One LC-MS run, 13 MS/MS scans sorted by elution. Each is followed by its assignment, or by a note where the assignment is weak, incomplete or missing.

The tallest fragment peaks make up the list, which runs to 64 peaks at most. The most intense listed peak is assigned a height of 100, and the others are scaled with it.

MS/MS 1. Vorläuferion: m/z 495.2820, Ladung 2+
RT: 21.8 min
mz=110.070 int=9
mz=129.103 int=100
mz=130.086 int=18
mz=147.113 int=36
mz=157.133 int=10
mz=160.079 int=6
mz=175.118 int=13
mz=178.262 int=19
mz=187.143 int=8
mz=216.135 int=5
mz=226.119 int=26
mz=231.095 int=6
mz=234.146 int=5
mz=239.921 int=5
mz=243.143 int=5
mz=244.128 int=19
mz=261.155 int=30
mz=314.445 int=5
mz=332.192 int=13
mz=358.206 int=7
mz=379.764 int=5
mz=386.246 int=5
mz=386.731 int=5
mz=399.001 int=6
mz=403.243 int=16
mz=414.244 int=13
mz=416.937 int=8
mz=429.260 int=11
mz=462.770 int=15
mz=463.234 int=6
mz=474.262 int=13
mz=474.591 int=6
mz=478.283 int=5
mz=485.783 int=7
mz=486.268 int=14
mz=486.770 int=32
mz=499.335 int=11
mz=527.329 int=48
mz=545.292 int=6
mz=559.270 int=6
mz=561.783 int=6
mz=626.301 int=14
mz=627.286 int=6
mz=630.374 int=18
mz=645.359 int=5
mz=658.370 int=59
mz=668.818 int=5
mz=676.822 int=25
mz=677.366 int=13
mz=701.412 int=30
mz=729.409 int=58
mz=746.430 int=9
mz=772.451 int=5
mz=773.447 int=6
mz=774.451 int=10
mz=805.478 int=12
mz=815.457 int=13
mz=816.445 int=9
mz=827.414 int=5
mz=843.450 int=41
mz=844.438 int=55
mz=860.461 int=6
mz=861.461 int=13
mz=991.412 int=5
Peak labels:
  147.113 y1 +K
  261.155 y2 +N
  332.192 y3 +A
  463.234 y4 +M
  414.244 b4
  527.329 b5 +I
  658.370 b6 +M
  729.409 b7 +A
  843.450 b8 +N
  129.103 y1-H2O
  130.086 y1-NH3
  243.143 y2-H2O
  244.128 y2-NH3
  499.335 a5
  630.374 a6
  701.412 a7
  815.457 a8
  486.770 parent-NH3²⁺
Proposed sequence: RTGVIMANK
Chance of being right: 0.95
Alternative assignments: none found
Formula: C41H76N14O12S
Precursor error: +0.7 ppm
Precursor neutral mass: 988.549 Da
Residues the ladder does not order: R1-V4

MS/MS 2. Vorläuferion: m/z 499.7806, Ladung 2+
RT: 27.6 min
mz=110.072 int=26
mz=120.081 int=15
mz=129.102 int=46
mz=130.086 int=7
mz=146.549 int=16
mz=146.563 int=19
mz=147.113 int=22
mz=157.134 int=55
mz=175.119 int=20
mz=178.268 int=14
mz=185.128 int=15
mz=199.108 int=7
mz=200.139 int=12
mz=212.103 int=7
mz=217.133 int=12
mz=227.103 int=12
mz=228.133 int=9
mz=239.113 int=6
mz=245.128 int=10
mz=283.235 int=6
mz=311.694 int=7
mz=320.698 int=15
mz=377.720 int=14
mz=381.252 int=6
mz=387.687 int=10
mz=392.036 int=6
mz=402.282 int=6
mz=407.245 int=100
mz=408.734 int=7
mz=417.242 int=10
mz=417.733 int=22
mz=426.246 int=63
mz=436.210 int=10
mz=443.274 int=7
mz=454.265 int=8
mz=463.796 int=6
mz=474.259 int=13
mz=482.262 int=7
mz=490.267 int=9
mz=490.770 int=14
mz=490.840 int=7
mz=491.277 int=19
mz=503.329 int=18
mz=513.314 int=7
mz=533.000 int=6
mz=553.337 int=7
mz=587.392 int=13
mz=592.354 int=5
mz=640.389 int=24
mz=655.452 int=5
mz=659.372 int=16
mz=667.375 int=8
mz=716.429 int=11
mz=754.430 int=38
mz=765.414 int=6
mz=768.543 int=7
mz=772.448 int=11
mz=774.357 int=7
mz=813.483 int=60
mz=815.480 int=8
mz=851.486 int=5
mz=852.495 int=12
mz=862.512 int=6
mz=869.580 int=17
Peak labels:
  175.119 y1 +R
  402.282 y3 +VK
  503.329 y4 +T
  640.389 y5 +H
  320.698 y5²⁺
  754.430 y6 +N
  377.720 y6²⁺
  851.486 y7 +P
  426.246 y7²⁺
  245.128 b2 +FP
  311.694 y5-H2O²⁺
  417.242 y7-H2O²⁺
  417.733 y7-NH3²⁺
  217.133 a2
  490.770 parent-H2O²⁺
  110.072 H immonium
  120.081 F immonium
Proposed sequence: FPNHTVKR
Chance of being right: 0.98
Alternative assignments: none found
Formula: C45H71N15O11
Precursor error: +0.9 ppm
Precursor neutral mass: 997.547 Da
Residues the ladder does not order: V6-K7

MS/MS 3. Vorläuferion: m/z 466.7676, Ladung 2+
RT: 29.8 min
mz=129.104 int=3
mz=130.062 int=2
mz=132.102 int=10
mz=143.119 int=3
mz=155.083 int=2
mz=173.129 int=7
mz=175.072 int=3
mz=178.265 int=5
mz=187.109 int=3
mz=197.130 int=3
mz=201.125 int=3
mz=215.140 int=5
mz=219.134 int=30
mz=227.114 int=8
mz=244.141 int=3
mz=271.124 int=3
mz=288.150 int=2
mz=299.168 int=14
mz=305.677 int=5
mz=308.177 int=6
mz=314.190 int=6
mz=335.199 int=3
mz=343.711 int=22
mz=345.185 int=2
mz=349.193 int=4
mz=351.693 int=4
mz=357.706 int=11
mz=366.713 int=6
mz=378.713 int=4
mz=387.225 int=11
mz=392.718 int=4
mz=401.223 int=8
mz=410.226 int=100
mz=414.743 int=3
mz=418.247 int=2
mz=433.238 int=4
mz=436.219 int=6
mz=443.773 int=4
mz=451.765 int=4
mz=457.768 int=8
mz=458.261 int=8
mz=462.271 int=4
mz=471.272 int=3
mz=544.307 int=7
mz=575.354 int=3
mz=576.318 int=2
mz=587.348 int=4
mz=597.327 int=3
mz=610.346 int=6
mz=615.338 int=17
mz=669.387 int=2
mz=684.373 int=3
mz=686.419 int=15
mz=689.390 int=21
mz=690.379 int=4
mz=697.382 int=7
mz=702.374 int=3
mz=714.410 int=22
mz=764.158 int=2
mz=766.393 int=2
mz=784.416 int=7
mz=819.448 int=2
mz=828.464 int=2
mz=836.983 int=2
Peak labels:
  132.102 y1 +L
  219.134 y2 +S
  462.271 y4 +RS
  575.354 y5 +L
  689.390 y6 +N
  244.141 b2 +SR
  471.272 b4 +NL
  314.190 b5²⁺ +R
  714.410 b6 +S
  357.706 b6²⁺
  401.223 b7²⁺ +S
  201.125 y2-H2O
  288.150 y3-H2O
  828.464 y7-NH3
  414.743 y7-NH3²⁺
  227.114 b2-NH3
  610.346 b5-NH3
  305.677 b5-NH3²⁺
  697.382 b6-NH3
  349.193 b6-NH3²⁺
  784.416 b7-NH3
  457.768 parent-H2O²⁺
  458.261 parent-NH3²⁺
Proposed sequence: SRNLRSSL
Chance of being right: 0.90
Alternative assignments: none found
Formula: C37H69N15O13
Precursor error: +0.8 ppm
Precursor neutral mass: 931.521 Da
Residues the ladder does not order: S1-R2

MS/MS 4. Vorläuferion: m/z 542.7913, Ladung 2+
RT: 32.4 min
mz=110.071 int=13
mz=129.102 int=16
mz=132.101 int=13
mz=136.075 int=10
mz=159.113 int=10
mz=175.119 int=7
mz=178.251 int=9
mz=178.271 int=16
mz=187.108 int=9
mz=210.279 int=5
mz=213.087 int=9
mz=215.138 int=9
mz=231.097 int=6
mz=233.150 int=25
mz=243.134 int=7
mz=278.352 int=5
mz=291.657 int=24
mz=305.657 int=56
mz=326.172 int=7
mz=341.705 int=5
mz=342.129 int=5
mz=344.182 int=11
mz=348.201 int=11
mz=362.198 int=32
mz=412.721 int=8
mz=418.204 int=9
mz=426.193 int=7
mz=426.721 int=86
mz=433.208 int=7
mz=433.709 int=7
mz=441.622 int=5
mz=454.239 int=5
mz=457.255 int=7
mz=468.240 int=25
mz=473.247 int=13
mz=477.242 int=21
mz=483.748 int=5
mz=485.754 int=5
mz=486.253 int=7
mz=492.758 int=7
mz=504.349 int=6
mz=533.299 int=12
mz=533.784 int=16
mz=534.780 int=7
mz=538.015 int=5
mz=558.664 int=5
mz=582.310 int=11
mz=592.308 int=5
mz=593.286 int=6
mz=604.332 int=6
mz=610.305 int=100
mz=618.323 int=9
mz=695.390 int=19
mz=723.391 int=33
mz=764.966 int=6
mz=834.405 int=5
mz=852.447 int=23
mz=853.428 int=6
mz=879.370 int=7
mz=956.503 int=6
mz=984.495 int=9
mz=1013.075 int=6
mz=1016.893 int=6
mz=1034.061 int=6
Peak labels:
  132.101 y1 +L
  233.150 y2 +T
  362.198 y3 +E
  473.247 b4
  610.305 b5 +H
  305.657 b5²⁺
  723.391 b6 +I
  426.721 b7²⁺ +E
  477.242 b8²⁺ +T
  215.138 y2-H2O
  344.182 y3-H2O
  483.748 y8-NH3²⁺
  593.286 b5-NH3
  418.204 b7-NH3²⁺
  468.240 b8-H2O²⁺
  582.310 a5
  533.784 parent-H2O²⁺
  213.087 internal ET-H2O
  231.097 internal ET
  243.134 internal IE
  110.071 H immonium
Proposed sequence: TRTNHIETL
Chance of being right: 0.90
Alternative assignments: none found
Formula: C45H77N15O16
Precursor error: +0.7 ppm
Precursor neutral mass: 1083.568 Da
Residues the ladder does not order: T1-N4

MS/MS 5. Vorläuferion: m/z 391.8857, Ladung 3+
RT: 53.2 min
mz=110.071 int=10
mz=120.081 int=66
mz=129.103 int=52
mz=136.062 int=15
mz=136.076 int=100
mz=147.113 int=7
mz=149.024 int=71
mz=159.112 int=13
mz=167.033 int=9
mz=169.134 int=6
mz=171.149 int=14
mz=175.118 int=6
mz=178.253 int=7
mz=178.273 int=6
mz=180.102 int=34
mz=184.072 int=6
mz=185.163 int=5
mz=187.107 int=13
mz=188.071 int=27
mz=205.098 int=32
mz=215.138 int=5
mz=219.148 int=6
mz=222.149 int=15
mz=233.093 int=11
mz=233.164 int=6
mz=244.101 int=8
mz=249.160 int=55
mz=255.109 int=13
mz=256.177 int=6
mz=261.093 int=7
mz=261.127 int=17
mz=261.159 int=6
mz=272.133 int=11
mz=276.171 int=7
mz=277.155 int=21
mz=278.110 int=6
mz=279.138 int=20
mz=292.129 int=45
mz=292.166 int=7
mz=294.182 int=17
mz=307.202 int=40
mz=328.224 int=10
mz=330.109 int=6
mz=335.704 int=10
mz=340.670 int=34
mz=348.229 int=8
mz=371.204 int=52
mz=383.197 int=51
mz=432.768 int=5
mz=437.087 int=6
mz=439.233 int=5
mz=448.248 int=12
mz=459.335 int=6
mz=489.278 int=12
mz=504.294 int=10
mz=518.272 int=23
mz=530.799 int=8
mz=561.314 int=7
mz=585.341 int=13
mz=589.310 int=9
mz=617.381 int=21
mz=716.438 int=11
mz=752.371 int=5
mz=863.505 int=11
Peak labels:
  147.113 y1 +K
  294.182 y2 +F
  585.341 y4 +YK
  256.177 b2 +RV
  371.204 b3 +D
  518.272 b4 +F
  589.310 b5 +A
  752.371 b6 +Y
  129.103 y1-H2O
  276.171 y2-H2O
  277.155 y2-NH3
  120.081 b2-NH3²⁺
  561.314 a5
  439.233 internal YKF
  136.076 Y immonium
Proposed sequence: RVDFAYKFK
Chance of being right: 0.98
Alternative assignments: none found
Formula: C57H84N14O13
Precursor error: +0.9 ppm
Precursor neutral mass: 1172.635 Da
Residues the ladder does not order: R1-V2

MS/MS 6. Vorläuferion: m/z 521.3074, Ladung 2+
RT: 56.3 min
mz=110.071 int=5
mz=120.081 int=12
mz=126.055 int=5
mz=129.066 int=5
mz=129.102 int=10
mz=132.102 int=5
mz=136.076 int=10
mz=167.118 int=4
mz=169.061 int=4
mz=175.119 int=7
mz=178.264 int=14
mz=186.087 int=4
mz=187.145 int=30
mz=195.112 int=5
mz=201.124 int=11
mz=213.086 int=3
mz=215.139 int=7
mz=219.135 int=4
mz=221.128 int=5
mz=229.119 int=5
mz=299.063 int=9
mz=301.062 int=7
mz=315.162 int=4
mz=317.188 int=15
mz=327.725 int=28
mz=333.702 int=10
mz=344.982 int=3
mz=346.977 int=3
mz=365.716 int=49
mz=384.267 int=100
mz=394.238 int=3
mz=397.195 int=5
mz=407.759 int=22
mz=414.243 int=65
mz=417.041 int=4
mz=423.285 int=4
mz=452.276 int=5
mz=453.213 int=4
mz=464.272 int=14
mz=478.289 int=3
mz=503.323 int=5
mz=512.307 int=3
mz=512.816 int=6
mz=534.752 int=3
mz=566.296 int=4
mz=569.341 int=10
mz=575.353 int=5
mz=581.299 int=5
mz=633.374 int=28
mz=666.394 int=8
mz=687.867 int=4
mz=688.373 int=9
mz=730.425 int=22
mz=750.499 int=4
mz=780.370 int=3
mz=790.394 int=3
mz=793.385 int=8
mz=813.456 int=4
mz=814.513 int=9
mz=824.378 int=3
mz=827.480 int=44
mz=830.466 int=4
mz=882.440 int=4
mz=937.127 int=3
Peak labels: nothing assigned
Proposed sequence: no peptide assigned
Precursor neutral mass: 1040.600 Da

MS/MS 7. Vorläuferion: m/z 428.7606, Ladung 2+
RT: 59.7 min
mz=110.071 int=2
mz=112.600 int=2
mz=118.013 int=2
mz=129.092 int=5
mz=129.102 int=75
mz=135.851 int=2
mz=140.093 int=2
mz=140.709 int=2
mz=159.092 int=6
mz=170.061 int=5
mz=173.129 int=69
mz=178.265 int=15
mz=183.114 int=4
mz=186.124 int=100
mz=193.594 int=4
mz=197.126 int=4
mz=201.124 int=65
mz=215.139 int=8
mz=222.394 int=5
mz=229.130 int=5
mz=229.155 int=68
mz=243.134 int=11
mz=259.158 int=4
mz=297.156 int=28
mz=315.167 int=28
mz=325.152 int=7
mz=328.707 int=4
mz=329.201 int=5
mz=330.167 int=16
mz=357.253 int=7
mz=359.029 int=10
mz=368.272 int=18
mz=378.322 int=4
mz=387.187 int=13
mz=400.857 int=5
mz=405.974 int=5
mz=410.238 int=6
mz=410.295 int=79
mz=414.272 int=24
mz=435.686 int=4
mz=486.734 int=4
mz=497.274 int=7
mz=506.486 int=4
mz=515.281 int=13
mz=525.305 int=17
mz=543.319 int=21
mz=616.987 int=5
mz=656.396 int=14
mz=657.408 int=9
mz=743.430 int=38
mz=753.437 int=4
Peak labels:
  229.155 y2 +PL
  357.253 y3 +K
  414.272 y4 +G
  543.319 y5 +E
  656.396 y6 +L
  328.707 y6²⁺
  743.430 y7 +S
  201.124 b2 +IS
  525.305 y5-H2O
  183.114 b2-H2O
  173.129 a2
  297.156 internal EGK-H2O
  315.167 internal EGK
  330.167 internal SLE
  387.187 internal SLEG
Proposed sequence: ISLEGKPL
Chance of being right: 0.95
Alternative assignments: none found
Formula: C39H69N9O12
Precursor error: +0.1 ppm
Precursor neutral mass: 855.507 Da
Residues the ladder does not order: P7-L8

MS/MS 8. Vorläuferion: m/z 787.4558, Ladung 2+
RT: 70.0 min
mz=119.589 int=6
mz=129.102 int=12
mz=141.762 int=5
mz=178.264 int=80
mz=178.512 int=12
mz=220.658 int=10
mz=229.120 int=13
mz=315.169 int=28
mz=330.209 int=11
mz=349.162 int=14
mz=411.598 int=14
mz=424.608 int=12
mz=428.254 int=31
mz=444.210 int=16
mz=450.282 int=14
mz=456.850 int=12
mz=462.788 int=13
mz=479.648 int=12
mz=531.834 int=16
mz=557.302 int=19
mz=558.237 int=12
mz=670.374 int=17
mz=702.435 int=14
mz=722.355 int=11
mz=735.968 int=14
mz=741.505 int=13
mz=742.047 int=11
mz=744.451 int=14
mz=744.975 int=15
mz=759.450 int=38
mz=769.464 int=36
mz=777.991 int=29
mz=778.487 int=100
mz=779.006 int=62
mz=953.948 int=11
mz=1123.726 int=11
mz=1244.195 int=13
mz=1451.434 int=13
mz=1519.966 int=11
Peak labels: nothing assigned
Proposed sequence: no peptide assigned
Precursor neutral mass: 1572.897 Da

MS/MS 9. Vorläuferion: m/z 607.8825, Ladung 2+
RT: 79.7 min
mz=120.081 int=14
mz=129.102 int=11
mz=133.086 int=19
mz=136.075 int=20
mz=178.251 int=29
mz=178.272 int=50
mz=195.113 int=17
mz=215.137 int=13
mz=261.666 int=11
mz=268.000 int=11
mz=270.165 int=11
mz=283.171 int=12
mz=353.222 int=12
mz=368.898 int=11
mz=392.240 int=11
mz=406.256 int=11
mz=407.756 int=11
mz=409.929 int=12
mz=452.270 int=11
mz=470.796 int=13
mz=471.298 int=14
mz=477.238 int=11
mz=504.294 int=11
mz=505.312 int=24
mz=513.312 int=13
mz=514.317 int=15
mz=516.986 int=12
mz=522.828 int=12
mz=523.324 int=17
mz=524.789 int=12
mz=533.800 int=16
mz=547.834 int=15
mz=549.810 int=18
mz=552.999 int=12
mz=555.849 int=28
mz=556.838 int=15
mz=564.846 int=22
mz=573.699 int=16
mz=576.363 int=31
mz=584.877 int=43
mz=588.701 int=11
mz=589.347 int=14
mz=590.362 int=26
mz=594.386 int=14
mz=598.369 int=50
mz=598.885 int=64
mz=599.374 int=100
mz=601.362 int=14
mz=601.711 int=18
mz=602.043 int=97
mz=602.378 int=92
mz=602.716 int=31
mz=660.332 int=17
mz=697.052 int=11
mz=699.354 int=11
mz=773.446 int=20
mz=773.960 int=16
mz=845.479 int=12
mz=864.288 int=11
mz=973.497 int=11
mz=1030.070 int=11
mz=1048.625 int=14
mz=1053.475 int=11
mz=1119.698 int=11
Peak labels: nothing assigned
Proposed sequence: none found
Precursor neutral mass: 1213.750 Da

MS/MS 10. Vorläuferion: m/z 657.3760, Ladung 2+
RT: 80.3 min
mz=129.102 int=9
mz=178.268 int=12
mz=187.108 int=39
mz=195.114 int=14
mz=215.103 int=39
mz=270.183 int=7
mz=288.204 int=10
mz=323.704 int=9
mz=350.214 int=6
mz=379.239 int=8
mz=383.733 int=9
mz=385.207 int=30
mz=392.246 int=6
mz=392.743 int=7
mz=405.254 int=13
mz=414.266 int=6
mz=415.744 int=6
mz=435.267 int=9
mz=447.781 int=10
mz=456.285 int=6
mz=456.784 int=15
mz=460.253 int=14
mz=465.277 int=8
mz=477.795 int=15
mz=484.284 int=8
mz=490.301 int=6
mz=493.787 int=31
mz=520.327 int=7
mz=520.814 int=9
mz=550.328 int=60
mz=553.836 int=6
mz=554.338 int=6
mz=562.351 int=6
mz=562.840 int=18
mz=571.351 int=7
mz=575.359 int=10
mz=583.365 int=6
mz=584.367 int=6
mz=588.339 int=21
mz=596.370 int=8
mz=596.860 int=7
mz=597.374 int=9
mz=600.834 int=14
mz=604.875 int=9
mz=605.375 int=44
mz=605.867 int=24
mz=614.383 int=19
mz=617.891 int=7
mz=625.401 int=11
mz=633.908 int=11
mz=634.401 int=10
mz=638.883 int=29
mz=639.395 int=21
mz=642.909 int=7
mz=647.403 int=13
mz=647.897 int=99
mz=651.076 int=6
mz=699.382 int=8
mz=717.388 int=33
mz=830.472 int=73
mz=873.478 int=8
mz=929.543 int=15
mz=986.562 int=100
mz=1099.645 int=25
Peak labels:
  288.204 y2 +RL
  460.253 y4 +GD
  588.339 y5 +K
  717.388 y6 +E
  830.472 y7 +L
  415.744 y7²⁺
  929.543 y8 +V
  465.277 y8²⁺
  986.562 y9 +G
  493.787 y9²⁺
  1099.645 y10 +I
  550.328 y10²⁺
  215.103 b2 +DV
  385.207 b4 +IG
  484.284 b5 +V
  699.382 y6-H2O
  187.108 a2
  456.285 a5
  270.183 internal VIG
Proposed sequence: DVIGVLEKGDRL
Chance of being right: 0.99
Alternative assignments: none found
Formula: C57H100N16O19
Precursor error: +1.8 ppm
Precursor neutral mass: 1312.737 Da
Residues the ladder does not order: D1-V2, G9-D10, R11-L12

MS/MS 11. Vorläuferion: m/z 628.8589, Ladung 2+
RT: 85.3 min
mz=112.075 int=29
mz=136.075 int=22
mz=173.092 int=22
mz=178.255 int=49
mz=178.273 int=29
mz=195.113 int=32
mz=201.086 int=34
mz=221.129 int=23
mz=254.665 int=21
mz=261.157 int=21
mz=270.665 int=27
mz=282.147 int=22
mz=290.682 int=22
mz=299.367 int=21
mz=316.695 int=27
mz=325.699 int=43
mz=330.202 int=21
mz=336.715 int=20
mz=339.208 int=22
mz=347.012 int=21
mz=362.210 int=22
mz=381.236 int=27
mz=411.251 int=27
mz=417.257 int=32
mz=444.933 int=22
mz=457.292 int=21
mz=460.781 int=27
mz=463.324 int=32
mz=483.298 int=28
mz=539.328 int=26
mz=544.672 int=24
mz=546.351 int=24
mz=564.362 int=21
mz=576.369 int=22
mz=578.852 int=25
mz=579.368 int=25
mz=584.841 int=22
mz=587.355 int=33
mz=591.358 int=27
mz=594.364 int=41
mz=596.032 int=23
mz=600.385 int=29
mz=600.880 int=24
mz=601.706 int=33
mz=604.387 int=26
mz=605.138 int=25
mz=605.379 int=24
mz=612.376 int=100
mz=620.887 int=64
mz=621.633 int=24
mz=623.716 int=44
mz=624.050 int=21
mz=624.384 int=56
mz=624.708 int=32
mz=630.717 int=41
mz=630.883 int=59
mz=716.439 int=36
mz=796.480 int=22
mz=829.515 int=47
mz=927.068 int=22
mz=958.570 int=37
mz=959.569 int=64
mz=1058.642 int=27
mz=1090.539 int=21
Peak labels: nothing assigned
Proposed sequence: none found
Precursor neutral mass: 1255.703 Da

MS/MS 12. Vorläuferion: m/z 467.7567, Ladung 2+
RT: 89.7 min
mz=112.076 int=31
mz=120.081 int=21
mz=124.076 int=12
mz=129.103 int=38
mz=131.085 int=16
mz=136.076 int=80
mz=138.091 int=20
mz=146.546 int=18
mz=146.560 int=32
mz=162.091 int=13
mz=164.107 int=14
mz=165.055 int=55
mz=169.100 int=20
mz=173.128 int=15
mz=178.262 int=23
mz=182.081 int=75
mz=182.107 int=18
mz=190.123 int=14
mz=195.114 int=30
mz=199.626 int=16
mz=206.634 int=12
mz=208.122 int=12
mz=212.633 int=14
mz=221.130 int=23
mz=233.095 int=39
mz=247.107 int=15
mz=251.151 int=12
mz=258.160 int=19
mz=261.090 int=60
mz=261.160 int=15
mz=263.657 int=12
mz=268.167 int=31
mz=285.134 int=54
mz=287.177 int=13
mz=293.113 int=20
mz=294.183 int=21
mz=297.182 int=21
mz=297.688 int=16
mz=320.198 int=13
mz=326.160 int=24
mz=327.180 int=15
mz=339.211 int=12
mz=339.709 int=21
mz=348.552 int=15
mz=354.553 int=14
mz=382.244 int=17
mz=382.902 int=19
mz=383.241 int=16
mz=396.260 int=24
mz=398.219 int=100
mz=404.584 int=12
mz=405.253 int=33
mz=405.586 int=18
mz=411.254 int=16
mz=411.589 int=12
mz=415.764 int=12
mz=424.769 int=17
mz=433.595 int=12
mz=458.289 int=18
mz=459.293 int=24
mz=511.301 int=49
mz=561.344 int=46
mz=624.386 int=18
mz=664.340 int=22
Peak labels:
  182.081 y1 +Y
  285.134 b2 +FH
  398.219 b3 +L
  511.301 b4 +I
  624.386 b5 +L
  293.113 y2-H2O
  120.081 F immonium
  136.076 Y immonium
Proposed sequence: FHLILEY
Chance of being right: 0.90
Alternative assignments: none found
Formula: C47H67N9O11
Precursor error: +3.0 ppm
Precursor neutral mass: 933.499 Da
Residues the ladder does not order: F1-H2

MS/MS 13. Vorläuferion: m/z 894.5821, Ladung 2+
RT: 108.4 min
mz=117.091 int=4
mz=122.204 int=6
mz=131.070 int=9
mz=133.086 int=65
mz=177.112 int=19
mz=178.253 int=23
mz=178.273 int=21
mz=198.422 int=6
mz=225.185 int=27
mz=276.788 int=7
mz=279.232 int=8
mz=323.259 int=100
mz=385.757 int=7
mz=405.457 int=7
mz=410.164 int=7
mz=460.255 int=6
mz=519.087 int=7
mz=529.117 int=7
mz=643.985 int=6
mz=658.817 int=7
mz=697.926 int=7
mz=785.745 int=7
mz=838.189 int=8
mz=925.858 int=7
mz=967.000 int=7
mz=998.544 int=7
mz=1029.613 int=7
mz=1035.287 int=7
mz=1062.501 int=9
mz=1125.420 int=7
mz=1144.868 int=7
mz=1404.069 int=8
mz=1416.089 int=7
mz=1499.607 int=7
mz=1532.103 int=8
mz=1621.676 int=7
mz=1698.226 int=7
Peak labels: nothing assigned
Proposed sequence: none found
Precursor neutral mass: 1787.150 Da

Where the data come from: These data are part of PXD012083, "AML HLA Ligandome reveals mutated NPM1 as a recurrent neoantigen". Species: Homo sapiens. Recorded for this sample: clinical group: acute myeloid leukemia; extract: HLA-bound peptides (immunoprecipitation). A protease was not used on the sample before the peptides were measured. Fragmentation was carried out by HCD.